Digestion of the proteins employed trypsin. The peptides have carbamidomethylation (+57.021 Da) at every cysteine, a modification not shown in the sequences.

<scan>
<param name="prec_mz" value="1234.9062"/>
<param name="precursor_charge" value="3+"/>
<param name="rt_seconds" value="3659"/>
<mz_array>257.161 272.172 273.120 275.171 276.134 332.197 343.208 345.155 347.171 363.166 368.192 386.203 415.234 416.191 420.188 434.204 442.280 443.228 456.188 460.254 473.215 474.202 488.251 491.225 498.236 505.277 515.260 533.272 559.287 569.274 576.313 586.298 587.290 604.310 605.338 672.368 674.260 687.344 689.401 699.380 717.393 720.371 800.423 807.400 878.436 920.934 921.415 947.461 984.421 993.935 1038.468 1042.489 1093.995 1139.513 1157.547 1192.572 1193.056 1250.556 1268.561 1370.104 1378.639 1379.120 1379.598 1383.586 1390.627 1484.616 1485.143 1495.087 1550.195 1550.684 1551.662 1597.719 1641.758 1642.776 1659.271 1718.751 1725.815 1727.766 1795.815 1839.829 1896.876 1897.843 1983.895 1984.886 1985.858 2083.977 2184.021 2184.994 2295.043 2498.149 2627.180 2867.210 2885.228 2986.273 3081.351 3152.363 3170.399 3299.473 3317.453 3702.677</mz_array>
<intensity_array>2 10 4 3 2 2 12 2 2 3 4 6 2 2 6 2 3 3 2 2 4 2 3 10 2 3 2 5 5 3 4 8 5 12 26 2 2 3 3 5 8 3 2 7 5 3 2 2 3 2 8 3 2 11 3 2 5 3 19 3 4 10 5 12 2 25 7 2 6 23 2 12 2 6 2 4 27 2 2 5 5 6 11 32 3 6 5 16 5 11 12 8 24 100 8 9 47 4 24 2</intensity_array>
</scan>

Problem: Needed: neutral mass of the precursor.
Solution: A neutral mass of 3701.697 Da follows from (m/z − 1.00728) × 3.

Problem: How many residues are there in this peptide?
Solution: It contains 34 residues.

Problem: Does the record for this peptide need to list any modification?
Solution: Yes. On the peptide: deamidation on N19.

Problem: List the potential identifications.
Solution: IGSQFAITEEENAQTVSGN[+0.9840]KLTDETCASDYVAPR
ID confidence: 0.90
Competing matches: none in contention

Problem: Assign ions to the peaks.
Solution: y2 = 272.17 | internal GSQ = 273.12 | internal QF = 276.13 | internal FAI = 332.20 | y3 = 343.21 | internal SQF-H2O = 345.16 | internal QFA = 347.17 | internal SQF = 363.17 | b4-H2O = 368.19 | b4 = 386.20 | internal GSQF = 420.19 | internal SQFA = 434.20 | y4 = 442.28 | internal QFAI = 460.25 | a5 = 505.28 | b5-H2O = 515.26 | b5 = 533.27 | a6 = 576.31 | b6-H2O = 586.30 | b6-NH3 = 587.29 | b6 = 604.31 | y5 = 605.34 | a7 = 689.40 | b7-H2O = 699.38 | b7 = 717.39 | y6 = 720.37 | b8-H2O = 800.42 | y7 = 807.40 | y8 = 878.44 | y16(2+) = 920.93 | y18-NH3(2+) = 984.42 | y9 = 1038.47 | y19(2+) = 1042.49 | y10 = 1139.51 | y22(2+) = 1192.57 | y11-H2O = 1250.56 | y11 = 1268.56 | y25-NH3(2+) = 1370.10 | y25(2+) = 1378.64 | y12 = 1383.59 | b13 = 1390.63 | y13 = 1484.62 | y27-NH3(2+) = 1485.14 | y28(2+) = 1550.20 | y14 = 1597.72 | y30(2+) = 1659.27 | y15 = 1725.82 | y17 = 1897.84 | y18 = 1984.89 | y19 = 2083.98 | y20 = 2184.99 | y21-H2O = 2295.04 | y23 = 2498.15 | y24 = 2627.18 | y26-H2O = 2867.21 | y26 = 2885.23 | y27 = 2986.27 | b29-NH3 = 3081.35 | y29 = 3170.40 | y30-H2O = 3299.47 | y30 = 3317.45

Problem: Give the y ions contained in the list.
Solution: y2, y3, y4, y5, y6, y7, y8, y9, y10, y11, y12, y13, y14, y15, y16, y17, y18, y19, y20, y22, y23, y24, y25, y26, y27, y28, y29 and y30.

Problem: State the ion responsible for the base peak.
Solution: What appears at m/z 2986.273 is y27, namely the last 27 residues (TEEENAQTVSGNKLTDETCASDYVAPR), charge 1+.